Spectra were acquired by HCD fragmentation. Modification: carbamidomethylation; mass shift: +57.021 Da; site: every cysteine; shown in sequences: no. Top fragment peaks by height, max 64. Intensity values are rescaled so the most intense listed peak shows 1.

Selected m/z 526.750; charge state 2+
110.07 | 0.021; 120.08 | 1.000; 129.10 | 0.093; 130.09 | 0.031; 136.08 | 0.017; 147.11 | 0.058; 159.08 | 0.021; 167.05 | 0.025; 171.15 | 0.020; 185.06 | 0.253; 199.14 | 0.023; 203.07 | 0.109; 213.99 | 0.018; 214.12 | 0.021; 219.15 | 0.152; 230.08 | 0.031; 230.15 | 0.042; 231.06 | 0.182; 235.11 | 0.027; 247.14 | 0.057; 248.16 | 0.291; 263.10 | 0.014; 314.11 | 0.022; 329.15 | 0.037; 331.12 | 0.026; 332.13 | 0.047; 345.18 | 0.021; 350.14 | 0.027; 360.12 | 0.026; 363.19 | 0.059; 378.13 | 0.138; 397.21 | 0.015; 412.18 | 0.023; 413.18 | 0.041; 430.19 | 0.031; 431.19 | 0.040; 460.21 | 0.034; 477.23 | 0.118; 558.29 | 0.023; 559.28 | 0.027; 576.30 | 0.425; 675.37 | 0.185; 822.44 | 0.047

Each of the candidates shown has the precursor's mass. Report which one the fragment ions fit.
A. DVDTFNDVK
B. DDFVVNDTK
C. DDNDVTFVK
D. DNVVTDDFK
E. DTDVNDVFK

B fits best. Matched b and y ion counts: 1 for A, 9 for B, 3 for C, 3 for D and 1 for E.

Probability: 0.99
Identified fragments:
imm(F): 120.08
y1-H2O: 129.10
y1-NH3: 130.09
y1: 147.11
internal VV-CO: 171.15
internal VV: 199.14
a2: 203.07
internal VN: 214.12
internal FV-CO: 219.15
internal ND: 230.08
y2-H2O: 230.15
b2: 231.06
internal DF-CO: 235.11
internal FV: 247.14
y2: 248.16
internal DF: 263.10
internal VND: 329.15
internal NDT: 331.12
y3-H2O: 345.18
a3: 350.14
b3-H2O: 360.12
y3: 363.19
b3: 378.13
internal VNDT: 430.19
y4-NH3: 460.21
y4: 477.23
y5-H2O: 558.29
y5-NH3: 559.28
y5: 576.30
y6: 675.37
y7: 822.44